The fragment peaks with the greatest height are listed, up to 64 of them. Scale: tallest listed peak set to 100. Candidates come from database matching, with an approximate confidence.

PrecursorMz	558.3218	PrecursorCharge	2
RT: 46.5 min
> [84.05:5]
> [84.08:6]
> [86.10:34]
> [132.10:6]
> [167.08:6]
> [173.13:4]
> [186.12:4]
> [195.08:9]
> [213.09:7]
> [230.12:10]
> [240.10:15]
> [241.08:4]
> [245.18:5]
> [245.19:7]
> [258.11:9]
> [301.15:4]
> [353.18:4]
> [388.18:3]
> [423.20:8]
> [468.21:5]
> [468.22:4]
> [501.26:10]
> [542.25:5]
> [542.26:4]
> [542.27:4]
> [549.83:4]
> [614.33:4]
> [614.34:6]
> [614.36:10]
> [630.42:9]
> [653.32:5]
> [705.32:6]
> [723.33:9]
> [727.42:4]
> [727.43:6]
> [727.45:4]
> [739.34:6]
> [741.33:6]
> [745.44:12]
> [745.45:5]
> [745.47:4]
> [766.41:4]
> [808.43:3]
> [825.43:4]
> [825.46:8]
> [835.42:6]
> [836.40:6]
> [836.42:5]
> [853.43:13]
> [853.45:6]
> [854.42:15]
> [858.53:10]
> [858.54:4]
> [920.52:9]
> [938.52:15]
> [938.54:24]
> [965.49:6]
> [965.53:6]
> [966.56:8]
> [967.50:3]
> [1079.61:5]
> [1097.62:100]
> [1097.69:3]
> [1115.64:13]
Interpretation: QEIDGKSLLL, 99%
Calculated mass: 1114.6234 Da
Error: +5.1 ppm
Intensity explained: 26%
Bonds covered: 5 of 9
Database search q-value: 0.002
Measured neutral mass: 1114.629 Da
Identified fragments: 132.10 (y1), 230.12 (a2), 240.10 (b2-18), 245.18 (y2), 258.11 (b2), 301.15 (internal DGK), 353.18 (b3-18), 388.18 (internal DGKS), 468.21 (b4-18), 630.42 (y6), 653.32 (b6-18), 727.43 (y7-18), 741.33 (b7-17), 745.44 (y7), 853.45 (b8-18), 854.42 (b8-17), 858.53 (y8), 967.50 (b9-17), 1115.64 (prec)

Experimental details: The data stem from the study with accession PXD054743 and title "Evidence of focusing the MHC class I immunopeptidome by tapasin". In terms of species, the sample is from Homo sapiens. The sample: strain: LCL 721.220; material: B-lymphoblast cell line; genotype: HLA-B*44:05 with tapasin; extract: MHC class I immunoaffinity purified peptides, acid eluted; fraction: 1. Protease treatment was omitted before the peptides were measured. What were the spectra measured on? TripleTOF 5600.